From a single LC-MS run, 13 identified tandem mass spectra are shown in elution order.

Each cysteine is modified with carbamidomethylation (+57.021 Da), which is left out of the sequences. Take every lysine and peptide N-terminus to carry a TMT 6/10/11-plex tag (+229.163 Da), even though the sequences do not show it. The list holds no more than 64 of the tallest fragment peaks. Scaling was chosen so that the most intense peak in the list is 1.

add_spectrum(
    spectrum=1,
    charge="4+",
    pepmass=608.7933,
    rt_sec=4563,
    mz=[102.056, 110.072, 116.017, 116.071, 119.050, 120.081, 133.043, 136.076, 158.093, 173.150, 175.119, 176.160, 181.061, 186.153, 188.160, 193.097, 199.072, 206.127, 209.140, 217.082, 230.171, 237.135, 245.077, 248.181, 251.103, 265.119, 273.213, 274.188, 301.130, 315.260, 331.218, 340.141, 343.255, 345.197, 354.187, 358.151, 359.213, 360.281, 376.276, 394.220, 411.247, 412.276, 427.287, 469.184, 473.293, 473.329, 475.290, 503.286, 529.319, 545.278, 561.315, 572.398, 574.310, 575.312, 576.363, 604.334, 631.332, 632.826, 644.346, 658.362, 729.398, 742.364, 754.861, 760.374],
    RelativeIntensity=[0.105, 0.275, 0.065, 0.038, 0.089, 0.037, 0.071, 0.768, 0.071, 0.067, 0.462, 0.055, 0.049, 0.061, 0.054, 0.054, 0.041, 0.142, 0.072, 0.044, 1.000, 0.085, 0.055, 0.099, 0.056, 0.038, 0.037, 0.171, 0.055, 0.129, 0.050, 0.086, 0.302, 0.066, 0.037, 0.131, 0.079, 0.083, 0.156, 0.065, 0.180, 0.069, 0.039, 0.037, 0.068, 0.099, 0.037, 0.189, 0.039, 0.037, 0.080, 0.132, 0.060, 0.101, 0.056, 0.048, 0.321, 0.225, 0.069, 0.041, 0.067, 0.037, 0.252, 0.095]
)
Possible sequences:
  LCECKDEDYEGYHVR at M+1 (99%)
Peak assignments:
y1	175.12
y2	274.19
y3	411.25
y3^2+	206.13
y4	574.31
y5	631.33
y6	760.37
b1	343.26
b2	503.29
b5^2+	575.31
b6^2+	632.83
b8^2+	754.86
y1-NH3	158.09
y3-NH3	394.22
y6-H2O	742.36
a1	315.26
a2	475.29
a3	604.33
internal-HV-CO	209.14
internal-DE-CO	217.08
internal-HV	237.14
internal-DE	245.08
internal-YH	301.13
internal-GYH	358.15
internal-KD	473.29
E immonium	102.06
H immonium	110.07
C(cam) immonium	133.04
Y immonium	136.08
tag ion	230.17

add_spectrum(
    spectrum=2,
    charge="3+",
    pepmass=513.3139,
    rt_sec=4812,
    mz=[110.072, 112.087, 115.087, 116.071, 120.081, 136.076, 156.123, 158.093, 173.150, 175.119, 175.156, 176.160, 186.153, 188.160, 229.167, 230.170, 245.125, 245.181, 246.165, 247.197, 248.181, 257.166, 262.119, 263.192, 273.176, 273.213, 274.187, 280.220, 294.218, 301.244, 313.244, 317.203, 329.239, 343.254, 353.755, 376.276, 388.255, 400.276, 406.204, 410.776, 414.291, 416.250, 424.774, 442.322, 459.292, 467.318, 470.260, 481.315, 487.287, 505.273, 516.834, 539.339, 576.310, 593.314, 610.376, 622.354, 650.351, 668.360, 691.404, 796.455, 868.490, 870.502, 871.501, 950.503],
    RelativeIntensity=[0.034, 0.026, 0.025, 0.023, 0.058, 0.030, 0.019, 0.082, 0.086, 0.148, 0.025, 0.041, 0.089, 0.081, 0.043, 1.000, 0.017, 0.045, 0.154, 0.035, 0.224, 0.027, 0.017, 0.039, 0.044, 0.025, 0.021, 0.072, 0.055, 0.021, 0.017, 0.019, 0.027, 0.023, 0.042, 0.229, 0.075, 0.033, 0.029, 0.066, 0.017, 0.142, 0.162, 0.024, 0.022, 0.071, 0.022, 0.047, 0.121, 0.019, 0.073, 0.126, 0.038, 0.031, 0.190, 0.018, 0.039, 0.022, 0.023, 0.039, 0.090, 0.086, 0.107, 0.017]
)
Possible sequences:
  KFNIAVSGSR at M+1 (99%)
Peak assignments:
y1	175.12
y4	406.20
y5	505.27
y6	576.31
y9	950.50
b1^2+	294.22
b3^2+	424.77
b4^2+	481.32
b5^2+	516.83
y1-NH3	158.09
y2-NH3	245.13
R-NH3 immonium	112.09
F immonium	120.08
tag ion	230.17

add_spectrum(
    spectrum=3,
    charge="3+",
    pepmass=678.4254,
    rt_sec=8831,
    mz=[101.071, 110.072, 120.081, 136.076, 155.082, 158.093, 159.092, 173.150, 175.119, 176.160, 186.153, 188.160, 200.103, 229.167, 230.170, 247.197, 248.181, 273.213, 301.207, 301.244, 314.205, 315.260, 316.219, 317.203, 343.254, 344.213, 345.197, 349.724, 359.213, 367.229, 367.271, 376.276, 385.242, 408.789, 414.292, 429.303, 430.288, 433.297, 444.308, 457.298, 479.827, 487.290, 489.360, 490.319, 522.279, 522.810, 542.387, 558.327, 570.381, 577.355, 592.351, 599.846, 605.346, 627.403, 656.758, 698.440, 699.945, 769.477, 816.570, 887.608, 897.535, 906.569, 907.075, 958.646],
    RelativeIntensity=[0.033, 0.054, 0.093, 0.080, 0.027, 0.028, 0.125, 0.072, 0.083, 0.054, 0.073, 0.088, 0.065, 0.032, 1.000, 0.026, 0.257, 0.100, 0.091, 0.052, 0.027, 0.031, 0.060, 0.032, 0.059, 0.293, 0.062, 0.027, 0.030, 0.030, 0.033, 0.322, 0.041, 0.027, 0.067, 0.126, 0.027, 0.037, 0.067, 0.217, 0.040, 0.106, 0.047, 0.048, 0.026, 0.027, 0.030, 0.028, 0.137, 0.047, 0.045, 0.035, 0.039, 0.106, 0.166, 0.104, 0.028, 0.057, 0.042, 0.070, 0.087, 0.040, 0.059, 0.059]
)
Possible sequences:
  NLIGAAQLAAM(+15.99)KK at M+1 (99%)
Peak assignments:
y1	376.28
y2^2+	367.27
b1	344.21
b2	457.30
b3	570.38
b4	627.40
b5	698.44
b6	769.48
b7	897.54
y3-CH4SO	816.57
y4-CH4SO	887.61
y5-CH4SO	958.65
a1	316.22
a2	429.30
a3	542.39
precursor-CH4SO^3+	656.76
internal-GAA	200.10
Q immonium	101.07
tag ion	230.17

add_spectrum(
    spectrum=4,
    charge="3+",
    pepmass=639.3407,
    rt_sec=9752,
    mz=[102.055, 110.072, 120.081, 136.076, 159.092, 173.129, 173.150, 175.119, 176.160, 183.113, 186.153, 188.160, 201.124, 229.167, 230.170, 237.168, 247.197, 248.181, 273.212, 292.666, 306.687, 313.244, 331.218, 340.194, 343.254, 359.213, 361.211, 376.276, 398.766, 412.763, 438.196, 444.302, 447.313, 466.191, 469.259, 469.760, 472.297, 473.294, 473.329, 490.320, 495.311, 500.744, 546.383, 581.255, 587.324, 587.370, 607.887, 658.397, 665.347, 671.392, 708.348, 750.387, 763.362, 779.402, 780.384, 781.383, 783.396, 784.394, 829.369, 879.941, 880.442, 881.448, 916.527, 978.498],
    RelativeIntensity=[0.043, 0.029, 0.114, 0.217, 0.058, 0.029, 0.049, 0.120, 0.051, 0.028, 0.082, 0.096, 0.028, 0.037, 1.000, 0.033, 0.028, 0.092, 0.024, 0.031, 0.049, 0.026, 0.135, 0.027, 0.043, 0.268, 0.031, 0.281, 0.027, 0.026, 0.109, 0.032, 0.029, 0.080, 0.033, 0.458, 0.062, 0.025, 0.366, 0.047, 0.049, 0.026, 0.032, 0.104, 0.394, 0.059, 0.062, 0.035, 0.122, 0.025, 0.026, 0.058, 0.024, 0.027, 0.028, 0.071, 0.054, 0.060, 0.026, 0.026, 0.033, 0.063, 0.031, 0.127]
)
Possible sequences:
  ELDYLDGAVSEPK + a sodium ion in place of a proton (+21.982 Da) (site open) (90%)
Peak assignments:
y1	376.28
y2	473.33
y2^2+	237.17
y7	916.53
y10^2+	665.35
y12^2+	779.40
b1	359.21
b2	472.30
b3	587.32
b4	750.39
y4-H2O	671.39
a1	331.22
a2	444.30
E immonium	102.06
Y immonium	136.08
tag ion	230.17

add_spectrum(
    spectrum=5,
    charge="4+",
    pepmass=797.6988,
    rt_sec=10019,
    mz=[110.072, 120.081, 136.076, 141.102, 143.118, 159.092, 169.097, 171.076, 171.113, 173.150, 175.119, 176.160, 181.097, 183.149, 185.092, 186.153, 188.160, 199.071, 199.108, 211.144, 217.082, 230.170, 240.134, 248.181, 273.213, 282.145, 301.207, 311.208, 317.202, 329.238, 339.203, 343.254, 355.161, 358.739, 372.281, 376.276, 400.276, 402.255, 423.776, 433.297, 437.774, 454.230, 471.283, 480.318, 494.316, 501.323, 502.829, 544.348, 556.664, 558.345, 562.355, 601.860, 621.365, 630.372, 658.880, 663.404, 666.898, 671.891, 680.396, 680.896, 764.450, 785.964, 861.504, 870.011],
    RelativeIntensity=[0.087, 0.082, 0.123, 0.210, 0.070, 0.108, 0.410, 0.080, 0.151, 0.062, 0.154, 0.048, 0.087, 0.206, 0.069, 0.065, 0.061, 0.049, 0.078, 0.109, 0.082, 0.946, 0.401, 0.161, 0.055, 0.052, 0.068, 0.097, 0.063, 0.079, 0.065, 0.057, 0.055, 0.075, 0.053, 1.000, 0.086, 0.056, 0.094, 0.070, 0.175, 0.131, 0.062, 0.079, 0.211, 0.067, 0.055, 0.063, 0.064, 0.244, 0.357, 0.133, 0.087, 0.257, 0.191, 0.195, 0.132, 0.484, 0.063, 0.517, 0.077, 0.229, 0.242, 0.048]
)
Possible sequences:
  KESALQSGTPLPAAVDTSNPTTWK at M+1 (99%)
Peak assignments:
y1	376.28
y2	562.36
y3	663.40
y4	764.45
y5	861.50
b2^2+	358.74
b3^2+	402.26
b4^2+	437.77
b5^2+	494.32
b6^2+	558.35
b7^2+	601.86
b8^2+	630.37
b9^2+	680.90
b11^2+	785.96
b13^2+	870.01
y2-H2O	544.35
b8-H2O^2+	621.37
b9-H2O^2+	671.89
internal-PA-CO	141.10
internal-AV-CO	143.12
internal-PA	169.10
internal-AV	171.11
internal-TP-H2O	181.10
internal-PL-CO	183.15
internal-ES-H2O	199.07
internal-TP	199.11
internal-PL	211.14
internal-ES	217.08
internal-PAA	240.13
internal-PAAV	339.20
internal-PAAVD	454.23
W immonium	159.09
tag ion	230.17

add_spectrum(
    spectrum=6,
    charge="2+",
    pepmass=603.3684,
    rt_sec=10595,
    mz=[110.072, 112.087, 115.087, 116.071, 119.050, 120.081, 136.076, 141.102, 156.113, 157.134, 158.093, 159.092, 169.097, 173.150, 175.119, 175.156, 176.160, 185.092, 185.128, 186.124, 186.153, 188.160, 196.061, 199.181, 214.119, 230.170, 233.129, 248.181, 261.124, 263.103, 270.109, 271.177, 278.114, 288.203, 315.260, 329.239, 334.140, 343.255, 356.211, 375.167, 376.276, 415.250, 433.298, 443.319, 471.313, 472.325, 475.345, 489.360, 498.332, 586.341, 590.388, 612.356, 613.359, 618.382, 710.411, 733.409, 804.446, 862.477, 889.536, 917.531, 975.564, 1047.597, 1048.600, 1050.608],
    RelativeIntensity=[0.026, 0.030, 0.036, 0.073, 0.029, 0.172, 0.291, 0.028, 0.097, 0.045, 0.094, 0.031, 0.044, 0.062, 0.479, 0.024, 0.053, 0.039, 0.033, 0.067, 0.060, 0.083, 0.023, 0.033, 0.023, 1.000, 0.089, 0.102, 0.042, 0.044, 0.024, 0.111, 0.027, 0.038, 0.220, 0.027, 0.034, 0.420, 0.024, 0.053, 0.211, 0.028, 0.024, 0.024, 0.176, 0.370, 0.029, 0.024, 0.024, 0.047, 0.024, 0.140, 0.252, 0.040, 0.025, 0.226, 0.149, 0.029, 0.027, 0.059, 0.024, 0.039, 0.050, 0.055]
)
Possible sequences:
  LQFDALIR at M+1 (99%)
Peak assignments:
y1	175.12
y2	288.20
y4	472.33
y7	862.48
b1	343.26
b2	471.31
b3	618.38
b4	733.41
b5	804.45
b6	917.53
y1-NH3	158.09
y2-NH3	271.18
a1	315.26
a2	443.32
a3	590.39
a6	889.54
internal-AL-CO	157.13
internal-AL	185.13
internal-FD	263.10
internal-FDA	334.14
R-NH3 immonium	112.09
F immonium	120.08
tag ion	230.17

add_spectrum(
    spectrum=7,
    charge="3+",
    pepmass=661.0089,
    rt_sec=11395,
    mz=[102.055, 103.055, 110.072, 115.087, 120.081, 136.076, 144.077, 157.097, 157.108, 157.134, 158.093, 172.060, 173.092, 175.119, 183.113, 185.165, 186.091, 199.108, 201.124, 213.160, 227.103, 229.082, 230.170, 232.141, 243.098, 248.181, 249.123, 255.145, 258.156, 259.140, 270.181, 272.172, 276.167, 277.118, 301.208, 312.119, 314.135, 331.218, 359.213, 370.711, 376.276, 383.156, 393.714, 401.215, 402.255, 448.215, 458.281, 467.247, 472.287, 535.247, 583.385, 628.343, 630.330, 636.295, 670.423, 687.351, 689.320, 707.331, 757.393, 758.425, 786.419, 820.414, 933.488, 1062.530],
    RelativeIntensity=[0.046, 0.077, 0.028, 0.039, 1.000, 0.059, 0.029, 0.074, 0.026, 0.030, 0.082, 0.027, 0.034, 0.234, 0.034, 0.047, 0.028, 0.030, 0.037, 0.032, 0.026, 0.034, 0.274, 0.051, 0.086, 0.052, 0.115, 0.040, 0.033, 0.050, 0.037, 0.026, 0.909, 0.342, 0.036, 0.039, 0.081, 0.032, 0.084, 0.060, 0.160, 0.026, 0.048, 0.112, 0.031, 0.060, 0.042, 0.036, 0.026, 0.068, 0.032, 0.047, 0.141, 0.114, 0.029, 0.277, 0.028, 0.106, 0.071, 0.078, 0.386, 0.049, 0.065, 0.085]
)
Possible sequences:
  EVGDGVFEVLATSGDTR (99%)
Peak assignments:
y1	175.12
y2	276.17
y4	448.22
y5	535.25
y6	636.30
y7	707.33
y8	820.41
b1	359.21
b2	458.28
b4	630.33
b5	687.35
b6	786.42
b7	933.49
b8	1062.53
y1-H2O	157.11
y1-NH3	158.09
y2-H2O	258.16
y2-NH3	259.14
y7-H2O	689.32
a1	331.22
a6	758.43
internal-VG	157.10
internal-AT	173.09
internal-VL-CO	185.17
internal-VL	213.16
internal-FE-CO	249.12
internal-FE	277.12
E immonium	102.06
F immonium	120.08
tag ion	230.17

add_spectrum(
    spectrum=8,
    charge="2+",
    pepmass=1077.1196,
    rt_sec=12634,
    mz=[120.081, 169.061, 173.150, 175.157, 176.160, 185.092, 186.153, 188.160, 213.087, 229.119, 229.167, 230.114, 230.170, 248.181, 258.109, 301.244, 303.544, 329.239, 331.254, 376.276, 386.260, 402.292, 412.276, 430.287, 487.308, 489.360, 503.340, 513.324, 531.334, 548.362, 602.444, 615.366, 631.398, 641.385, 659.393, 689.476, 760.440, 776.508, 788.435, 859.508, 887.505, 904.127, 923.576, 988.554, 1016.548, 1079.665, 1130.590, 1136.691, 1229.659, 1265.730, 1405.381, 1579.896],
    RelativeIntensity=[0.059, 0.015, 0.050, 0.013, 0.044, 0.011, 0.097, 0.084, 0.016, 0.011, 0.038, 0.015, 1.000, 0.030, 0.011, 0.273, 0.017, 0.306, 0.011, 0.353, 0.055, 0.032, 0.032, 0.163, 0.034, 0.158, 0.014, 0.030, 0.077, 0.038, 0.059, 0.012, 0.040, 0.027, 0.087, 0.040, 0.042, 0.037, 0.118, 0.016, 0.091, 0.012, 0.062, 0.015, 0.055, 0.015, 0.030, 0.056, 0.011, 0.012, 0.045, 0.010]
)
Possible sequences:
  VTTQEVEGGVFSSLLK at M+1 (99%)
Peak assignments:
y1	376.28
y2	489.36
y3	602.44
y4	689.48
y5	776.51
y6	923.58
y8	1079.67
y9	1136.69
y10	1265.73
b1	329.24
b2	430.29
b3	531.33
b4	659.39
b5	788.44
b6	887.51
b7	1016.55
b9	1130.59
b10	1229.66
b2-H2O	412.28
b3-H2O	513.32
b4-H2O	641.39
a1	301.24
a2	402.29
a3	503.34
a4	631.40
a5	760.44
a6	859.51
a7	988.55
internal-EV	229.12
internal-TQ	230.11
internal-QE	258.11
F immonium	120.08
tag ion	230.17

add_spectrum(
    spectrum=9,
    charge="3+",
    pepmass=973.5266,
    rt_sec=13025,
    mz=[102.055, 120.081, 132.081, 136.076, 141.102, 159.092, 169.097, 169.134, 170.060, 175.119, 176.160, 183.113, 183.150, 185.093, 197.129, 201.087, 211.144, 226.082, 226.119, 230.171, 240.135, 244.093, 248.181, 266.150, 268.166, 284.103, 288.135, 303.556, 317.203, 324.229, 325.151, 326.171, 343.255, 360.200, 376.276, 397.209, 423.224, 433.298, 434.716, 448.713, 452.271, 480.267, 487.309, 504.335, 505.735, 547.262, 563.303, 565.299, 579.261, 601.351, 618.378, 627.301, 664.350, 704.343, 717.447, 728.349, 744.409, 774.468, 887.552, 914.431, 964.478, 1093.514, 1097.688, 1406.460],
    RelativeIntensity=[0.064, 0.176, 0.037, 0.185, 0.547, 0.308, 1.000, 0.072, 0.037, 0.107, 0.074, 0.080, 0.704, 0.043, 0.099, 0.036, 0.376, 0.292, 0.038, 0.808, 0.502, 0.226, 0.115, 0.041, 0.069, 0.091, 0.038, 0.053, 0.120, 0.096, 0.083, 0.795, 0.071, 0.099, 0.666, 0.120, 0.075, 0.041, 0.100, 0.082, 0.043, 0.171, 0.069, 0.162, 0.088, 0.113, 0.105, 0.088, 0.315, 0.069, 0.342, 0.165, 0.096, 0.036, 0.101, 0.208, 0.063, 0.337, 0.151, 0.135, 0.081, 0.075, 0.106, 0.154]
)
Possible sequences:
  SYM(+15.99)TWNEVPAAPLDPILGVNQK at M+1 (99%)
Peak assignments:
y1	376.28
y2	504.34
y3	618.38
y4	717.45
y5	774.47
y6	887.55
y8	1097.69
b1	317.20
b2	480.27
b3	627.30
b4	728.35
b5	914.43
y2-NH3	487.31
y3-NH3	601.35
b3-CH4SO	563.30
b4-CH4SO	664.35
b6-CH4SO	964.48
b7-CH4SO	1093.51
a2	452.27
internal-PAA	240.14
internal-VPA	268.17
internal-PIL	324.23
internal-EVP	326.17
internal-EVPA	397.21
internal-PLDP	423.22
internal-PAAPLD	565.30
E immonium	102.06
Y immonium	136.08
W immonium	159.09
tag ion	230.17

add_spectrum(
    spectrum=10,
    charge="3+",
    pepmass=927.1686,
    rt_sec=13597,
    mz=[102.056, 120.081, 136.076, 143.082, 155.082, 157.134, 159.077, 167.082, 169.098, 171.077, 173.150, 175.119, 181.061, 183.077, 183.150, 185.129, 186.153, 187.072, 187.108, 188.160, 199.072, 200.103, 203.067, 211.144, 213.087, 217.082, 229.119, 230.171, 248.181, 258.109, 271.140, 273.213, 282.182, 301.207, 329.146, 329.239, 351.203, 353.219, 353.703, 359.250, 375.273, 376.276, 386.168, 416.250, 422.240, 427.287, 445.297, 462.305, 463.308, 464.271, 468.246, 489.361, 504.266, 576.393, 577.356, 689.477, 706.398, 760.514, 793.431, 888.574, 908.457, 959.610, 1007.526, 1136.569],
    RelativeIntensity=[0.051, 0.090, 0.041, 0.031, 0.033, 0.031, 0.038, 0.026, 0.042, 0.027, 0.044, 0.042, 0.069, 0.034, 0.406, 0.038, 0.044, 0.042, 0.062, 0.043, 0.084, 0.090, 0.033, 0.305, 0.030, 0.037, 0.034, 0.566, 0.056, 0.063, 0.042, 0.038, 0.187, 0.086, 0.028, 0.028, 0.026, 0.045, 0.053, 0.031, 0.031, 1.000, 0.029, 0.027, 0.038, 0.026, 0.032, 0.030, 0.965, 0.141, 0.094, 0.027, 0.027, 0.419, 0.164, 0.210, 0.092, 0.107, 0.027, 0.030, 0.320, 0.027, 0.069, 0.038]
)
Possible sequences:
  AYLESDVESEPLAADAQALLSK at M+1 (99%)
Peak assignments:
y1	376.28
y2	463.31
y3	576.39
y4	689.48
y5	760.51
y6	888.57
y7	959.61
b1	301.21
b2	464.27
b3	577.36
b4	706.40
b5	793.43
b6	908.46
b7	1007.53
b8	1136.57
y1-NH3	359.25
y2-H2O	445.30
a1	273.21
internal-AA	143.08
internal-LA-CO	157.13
internal-AD-CO	159.08
internal-PL-CO	183.15
internal-LA	185.13
internal-AD	187.07
internal-ES-H2O	199.07
internal-AQ	200.10
internal-SD	203.07
internal-PL	211.14
internal-ES	217.08
internal-VE	229.12
internal-AAD	258.11
internal-AQA	271.14
internal-PLA	282.18
internal-AADA	329.15
internal-PLAA	353.22
internal-ADAQ	386.17
internal-PLAAD	468.25
E immonium	102.06
Y immonium	136.08
tag ion	230.17

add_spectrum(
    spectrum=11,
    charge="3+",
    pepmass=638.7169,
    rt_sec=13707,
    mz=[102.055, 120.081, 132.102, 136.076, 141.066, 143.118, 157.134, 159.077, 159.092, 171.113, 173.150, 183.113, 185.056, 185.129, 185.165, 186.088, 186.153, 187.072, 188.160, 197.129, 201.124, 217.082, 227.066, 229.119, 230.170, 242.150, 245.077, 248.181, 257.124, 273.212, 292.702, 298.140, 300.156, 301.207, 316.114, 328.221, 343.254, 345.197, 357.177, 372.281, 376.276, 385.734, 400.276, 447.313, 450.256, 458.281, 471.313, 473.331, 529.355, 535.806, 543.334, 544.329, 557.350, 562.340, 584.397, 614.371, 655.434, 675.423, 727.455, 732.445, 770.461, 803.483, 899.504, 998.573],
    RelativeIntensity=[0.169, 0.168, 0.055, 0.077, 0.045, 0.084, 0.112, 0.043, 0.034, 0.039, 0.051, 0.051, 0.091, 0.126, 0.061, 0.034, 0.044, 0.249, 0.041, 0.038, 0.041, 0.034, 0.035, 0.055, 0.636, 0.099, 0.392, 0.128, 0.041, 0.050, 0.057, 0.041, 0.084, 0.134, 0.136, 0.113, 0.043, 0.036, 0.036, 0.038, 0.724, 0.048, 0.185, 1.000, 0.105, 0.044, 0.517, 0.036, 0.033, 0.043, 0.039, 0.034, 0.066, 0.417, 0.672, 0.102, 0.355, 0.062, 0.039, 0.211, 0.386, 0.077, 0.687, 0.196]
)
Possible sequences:
  AVAIADEVIAGLDAK (99%)
Peak assignments:
y1	376.28
y2	447.31
y3	562.34
y4	675.42
y5	732.45
y6	803.48
b1	301.21
b2	400.28
b3	471.31
b4	584.40
b5	655.43
b6	770.46
b7	899.50
b8	998.57
y3-H2O	544.33
a1	273.21
a2	372.28
internal-VA-CO	143.12
internal-AI-CO	157.13
internal-AD-CO	159.08
internal-VA	171.11
internal-AI	185.13
internal-AD	187.07
internal-EV-CO	201.12
internal-DE-CO	217.08
internal-DE-H2O	227.07
internal-EV	229.12
internal-IAG	242.15
internal-DE	245.08
internal-IAD	300.16
internal-ADE	316.11
internal-AGLD	357.18
E immonium	102.06
tag ion	230.17

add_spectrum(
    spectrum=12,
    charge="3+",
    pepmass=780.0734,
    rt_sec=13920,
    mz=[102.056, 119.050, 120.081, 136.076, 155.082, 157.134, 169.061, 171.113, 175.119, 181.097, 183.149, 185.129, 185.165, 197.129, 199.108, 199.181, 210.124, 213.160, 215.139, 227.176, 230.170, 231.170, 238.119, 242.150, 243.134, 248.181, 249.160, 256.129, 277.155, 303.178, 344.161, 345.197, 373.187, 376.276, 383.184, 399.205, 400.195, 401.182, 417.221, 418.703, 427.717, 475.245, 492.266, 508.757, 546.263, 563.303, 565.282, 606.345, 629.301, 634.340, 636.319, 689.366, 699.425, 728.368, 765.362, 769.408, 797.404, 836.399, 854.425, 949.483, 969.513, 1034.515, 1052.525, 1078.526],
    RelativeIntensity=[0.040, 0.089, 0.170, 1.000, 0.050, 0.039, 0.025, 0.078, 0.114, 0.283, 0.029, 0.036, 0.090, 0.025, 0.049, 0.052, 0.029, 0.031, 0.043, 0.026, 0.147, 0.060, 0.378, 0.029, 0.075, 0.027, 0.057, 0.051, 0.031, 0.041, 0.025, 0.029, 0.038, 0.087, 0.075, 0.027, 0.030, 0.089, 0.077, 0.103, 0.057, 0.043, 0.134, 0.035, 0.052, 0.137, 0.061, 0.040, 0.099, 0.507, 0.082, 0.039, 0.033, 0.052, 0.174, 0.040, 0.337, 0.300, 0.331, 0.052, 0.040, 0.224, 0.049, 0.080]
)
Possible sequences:
  DYGAEAIEILLQVM(+15.99)ENQR at M+1 (99%)
Peak assignments:
y1	175.12
y2	303.18
y3	417.22
y4	546.26
b1	345.20
b3	565.28
b4	636.32
b5	765.36
b6	836.40
b7	949.48
b8	1078.53
y3-NH3	400.20
y5-CH4SO	629.30
y6-CH4SO	728.37
y8-CH4SO	969.51
E immonium	102.06
Y immonium	136.08
tag ion	230.17

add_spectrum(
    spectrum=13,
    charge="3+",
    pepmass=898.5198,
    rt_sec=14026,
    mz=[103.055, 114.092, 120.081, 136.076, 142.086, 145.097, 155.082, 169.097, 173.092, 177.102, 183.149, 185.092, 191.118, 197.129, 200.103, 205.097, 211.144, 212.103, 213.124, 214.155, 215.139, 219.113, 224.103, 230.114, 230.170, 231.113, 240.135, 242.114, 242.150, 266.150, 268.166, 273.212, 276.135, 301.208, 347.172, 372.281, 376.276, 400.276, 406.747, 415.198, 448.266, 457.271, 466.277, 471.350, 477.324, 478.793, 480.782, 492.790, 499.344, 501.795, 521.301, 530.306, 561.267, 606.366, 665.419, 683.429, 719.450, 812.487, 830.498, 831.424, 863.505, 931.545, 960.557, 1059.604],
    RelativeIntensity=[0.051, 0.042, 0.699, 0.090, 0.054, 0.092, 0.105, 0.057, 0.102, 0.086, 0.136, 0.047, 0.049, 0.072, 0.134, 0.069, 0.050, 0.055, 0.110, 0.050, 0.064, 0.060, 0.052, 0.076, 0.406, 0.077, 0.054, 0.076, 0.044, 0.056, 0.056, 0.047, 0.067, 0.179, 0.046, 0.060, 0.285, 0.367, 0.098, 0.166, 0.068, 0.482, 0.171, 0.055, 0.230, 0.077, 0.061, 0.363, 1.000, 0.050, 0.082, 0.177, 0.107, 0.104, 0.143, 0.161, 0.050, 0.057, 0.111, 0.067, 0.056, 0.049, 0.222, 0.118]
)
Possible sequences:
  AVVPSFTAGFAQILTPGSLETK at M+1 (99%)
Peak assignments:
y1	376.28
y2	477.32
y3	606.37
y4	719.45
y6	863.51
y7	960.56
y7^2+	480.78
b1	301.21
b2	400.28
b3	499.34
b5	683.43
b6	830.50
b7	931.55
b9	1059.60
b5-H2O	665.42
b6-H2O	812.49
a1	273.21
a2	372.28
a3	471.35
internal-TA-CO	145.10
internal-PG	155.08
internal-TA	173.09
internal-GF-CO	177.10
internal-PS	185.09
internal-FA-CO	191.12
internal-VP	197.13
internal-AQ	200.10
internal-GF	205.10
internal-TAG-H2O	212.10
internal-QI-CO	214.16
internal-LT	215.14
internal-FA	219.11
internal-PGS-H2O	224.10
internal-TAG	230.11
internal-PGS	242.11
internal-QI	242.15
internal-AGF	276.14
internal-FAQ	347.17
internal-PSFTAG	561.27
F immonium	120.08
tag ion	230.17

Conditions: Species of origin: Emiliania huxleyi. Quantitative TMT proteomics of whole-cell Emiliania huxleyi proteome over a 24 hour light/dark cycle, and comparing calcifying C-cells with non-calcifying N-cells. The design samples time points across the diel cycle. The digest was prepared with trypsin. The spectra come from Q Exactive HF, and fragmentation was by HCD.